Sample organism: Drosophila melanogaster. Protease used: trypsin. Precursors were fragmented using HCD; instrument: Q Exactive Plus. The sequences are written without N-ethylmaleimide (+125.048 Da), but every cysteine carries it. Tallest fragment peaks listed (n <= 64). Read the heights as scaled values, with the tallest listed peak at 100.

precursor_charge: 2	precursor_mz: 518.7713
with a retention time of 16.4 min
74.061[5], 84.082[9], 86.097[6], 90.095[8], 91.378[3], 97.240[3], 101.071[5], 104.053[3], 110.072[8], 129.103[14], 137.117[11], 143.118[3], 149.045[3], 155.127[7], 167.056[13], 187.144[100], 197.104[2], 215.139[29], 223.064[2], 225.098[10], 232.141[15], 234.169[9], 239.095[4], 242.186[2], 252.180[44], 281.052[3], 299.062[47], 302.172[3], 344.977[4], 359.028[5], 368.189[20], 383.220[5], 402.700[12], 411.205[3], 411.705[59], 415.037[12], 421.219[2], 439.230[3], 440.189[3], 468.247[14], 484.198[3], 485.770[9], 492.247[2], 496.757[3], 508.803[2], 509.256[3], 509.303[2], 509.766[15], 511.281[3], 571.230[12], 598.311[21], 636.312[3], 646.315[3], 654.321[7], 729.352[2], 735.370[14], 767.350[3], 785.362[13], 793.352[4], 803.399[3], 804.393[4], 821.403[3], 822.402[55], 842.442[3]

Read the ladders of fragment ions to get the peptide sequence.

The neutral mass is 1035.528 Da for the 2+ precursor at m/z 518.7713.

y ladder (C-terminus first), start = water + proton (19.018):
y1 155.127: +136.109 = K(+8.01)
y2 252.180: +97.053 = P
y3 383.220: +131.040 = M
y4 511.281: +128.061 = Q
y5 598.311: +87.030 = S
y6 735.370: +137.059 = H
y7 822.402: +87.032 = S
From the final y ion to the whole peptide (MH+): 214.13 = possibly L/I + T

b-ion series, N-terminus onward, starting at 1.007 (a proton):
b2 215.139: +214.132 = possibly L/I + T
b3 302.172: +87.033 = S
b4 439.230: +137.058 = H
b6 654.321: +215.091 = possibly N + T, or Q + S
b7 785.362: +131.041 = M
The whole peptide (MH+ - H2O) lies 233.16 above the last b ion, matching a stretch that the mass alone does not identify

Result: [214.132]SHSQMPK(+8), incomplete where a mass is shown.

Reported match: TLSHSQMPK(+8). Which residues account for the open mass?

214.132 Da is TL, whose residues add up to 214.132.
The peptide's calculated mass is 1035.526 Da.

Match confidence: near certain
Annotation: 155.127 [y(1)], 252.180 [y(2)], 383.220 [y(3)], 511.281 [y(4)], 598.311 [y(5)], 735.370 [y(6)], 368.189 [y(6)++], 822.402 [y(7)], 411.705 [y(7)++], 468.247 [y(8)++], 215.139 [b(2)], 302.172 [b(3)], 439.230 [b(4)], 654.321 [b(6)], 785.362 [b(7)], 137.117 [y(1)-H2O], 234.169 [y(2)-H2O], 804.393 [y(7)-H2O], 402.700 [y(7)-H2O++], 421.219 [b(4)-H2O], 636.312 [b(6)-H2O], 767.350 [b(7)-H2O], 74.061 [a(1)], 187.144 [a(2)], 509.766 [p-H2O++], 197.104 [int. SH-CO], 225.098 [int. SH], 440.189 [int. SHSQ], 484.198 [int. HSQM], 86.097 [imm(L/I)], 101.071 [imm(Q)], 104.053 [imm(M)], 110.072 [imm(H)]